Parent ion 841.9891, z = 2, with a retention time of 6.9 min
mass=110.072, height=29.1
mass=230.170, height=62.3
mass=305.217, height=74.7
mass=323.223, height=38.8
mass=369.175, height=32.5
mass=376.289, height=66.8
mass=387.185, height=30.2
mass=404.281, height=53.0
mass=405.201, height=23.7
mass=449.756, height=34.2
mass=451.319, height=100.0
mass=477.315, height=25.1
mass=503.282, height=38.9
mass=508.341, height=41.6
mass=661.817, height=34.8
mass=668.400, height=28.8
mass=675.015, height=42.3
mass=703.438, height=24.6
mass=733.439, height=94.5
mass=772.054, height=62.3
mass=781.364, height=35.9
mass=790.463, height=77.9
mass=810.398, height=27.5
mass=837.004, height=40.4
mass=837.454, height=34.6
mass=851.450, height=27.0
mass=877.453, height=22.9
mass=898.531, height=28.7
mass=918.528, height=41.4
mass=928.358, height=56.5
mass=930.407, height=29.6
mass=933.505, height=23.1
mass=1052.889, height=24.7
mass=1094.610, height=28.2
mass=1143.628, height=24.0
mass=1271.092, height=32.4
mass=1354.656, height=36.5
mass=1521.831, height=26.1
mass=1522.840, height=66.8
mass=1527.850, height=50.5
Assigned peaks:
  305.217 cleaved tag
  376.289 a1
  387.185 int ESIG
  404.281 b1
  451.319 y1
  733.439 b4
  790.463 b5
  918.528 b6
  933.505 y5-17
Candidate: (+304.21)-VESIGQWQK(+304.21) (confidence 0.98)
Elemental formula: C64[13C]14H125N15[15N]4O21
Monoisotopic mass: 1681.9649 Da
Share of listed intensity explained: 34%
Source protein: Anoctamin-8 (ANO8, Q9HCE9)
Residues: 799-807
Taxon: Homo sapiens
Observed mass: 1681.964 Da

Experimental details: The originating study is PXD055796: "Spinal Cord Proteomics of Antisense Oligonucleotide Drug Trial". Sample organism: Homo sapiens. Conditions of this sample: run type: fraction series; material: spinal cord tissue; extract: high-pH reversed-phase peptide fraction; fraction: 05. The digesting enzyme was trypsin. Mass spectrometer: Orbitrap Astral. Fragmentation method: HCD.